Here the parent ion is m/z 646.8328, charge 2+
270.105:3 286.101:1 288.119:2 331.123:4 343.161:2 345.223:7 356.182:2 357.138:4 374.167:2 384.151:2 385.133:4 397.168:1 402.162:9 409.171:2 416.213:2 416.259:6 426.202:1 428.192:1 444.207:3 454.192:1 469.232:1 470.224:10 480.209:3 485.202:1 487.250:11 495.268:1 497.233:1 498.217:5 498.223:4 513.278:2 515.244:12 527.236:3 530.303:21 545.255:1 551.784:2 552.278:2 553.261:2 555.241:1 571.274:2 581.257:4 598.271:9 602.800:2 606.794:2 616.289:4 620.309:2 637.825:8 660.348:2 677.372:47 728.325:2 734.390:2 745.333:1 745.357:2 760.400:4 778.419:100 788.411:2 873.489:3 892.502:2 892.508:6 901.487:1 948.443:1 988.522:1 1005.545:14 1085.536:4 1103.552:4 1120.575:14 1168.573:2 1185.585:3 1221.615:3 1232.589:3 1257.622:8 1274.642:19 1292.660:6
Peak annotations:
270.11 b3-H2O
288.12 b3
331.12 int(TDN)
343.16 int(DNL)
345.22 y3
374.17 a4
384.15 b4-H2O
385.13 b4-NH3
402.16 b4
416.26 y4
444.21 int(TDNL)
487.25 a5
497.23 b5-H2O
498.22 b5-NH3
513.28 y5-NH3
515.24 b5
530.30 y5
551.78 y10-H2O 2+
552.28 y10-NH3 2+
602.80 y11-NH3 2+
616.29 b6
637.83 p-H2O 2+
660.35 y6-NH3
677.37 y6
745.36 b7-H2O
760.40 y7-H2O
778.42 y7
873.49 y8-H2O
948.44 b9
988.52 y9-NH3
1005.55 y9
1103.55 y10-NH3
1120.58 y10
1221.62 y11
1292.66 p
Interpretation: ATDNLTFNAGLR, probability 0.99
Calculated monoisotopic mass: 1291.6521 Da
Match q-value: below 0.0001
Organism: Flavobacterium johnsoniae
Order not shown by the fragments: G10-R12

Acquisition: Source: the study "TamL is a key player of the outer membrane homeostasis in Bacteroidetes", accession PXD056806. The sample was prepared from Flavobacterium johnsoniae. Proteolysis was carried out with trypsin. For these measurements the instrument was timsTOF Pro.